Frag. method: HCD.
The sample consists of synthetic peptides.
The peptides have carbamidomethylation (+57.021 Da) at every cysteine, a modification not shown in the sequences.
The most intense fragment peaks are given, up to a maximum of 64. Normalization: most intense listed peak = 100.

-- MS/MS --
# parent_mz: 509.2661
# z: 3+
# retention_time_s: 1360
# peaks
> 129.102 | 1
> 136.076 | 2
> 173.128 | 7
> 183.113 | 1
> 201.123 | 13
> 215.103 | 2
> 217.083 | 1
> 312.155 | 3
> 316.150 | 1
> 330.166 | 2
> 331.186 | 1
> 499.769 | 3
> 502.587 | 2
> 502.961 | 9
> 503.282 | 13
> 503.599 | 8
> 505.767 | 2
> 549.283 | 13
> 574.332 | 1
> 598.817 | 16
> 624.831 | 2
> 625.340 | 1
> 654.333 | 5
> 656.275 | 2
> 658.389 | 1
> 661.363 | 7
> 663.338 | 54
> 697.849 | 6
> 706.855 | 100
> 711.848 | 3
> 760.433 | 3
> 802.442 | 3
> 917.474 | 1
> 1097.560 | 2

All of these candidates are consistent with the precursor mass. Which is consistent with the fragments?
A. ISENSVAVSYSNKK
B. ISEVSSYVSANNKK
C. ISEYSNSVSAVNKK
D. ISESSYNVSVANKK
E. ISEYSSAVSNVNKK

Final answer: B, ISEVSSYVSANNKK.

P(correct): 0.99
Interpreted peaks:
y1-H2O	129.102
immonium Y	136.076
a2	173.128
b2-H2O	183.113
b2	201.123
int. SE	217.083
b3-H2O	312.155
int. SEV	316.150
b3	330.166
y6 2+	331.186
y9 2+	505.767
y10 2+	549.283
y5	574.332
y11 2+	598.817
y12-H2O 2+	654.333
y6	661.363
y12 2+	663.338
y13-H2O 2+	697.849
y13 2+	706.855
y7	760.433
y10	1097.560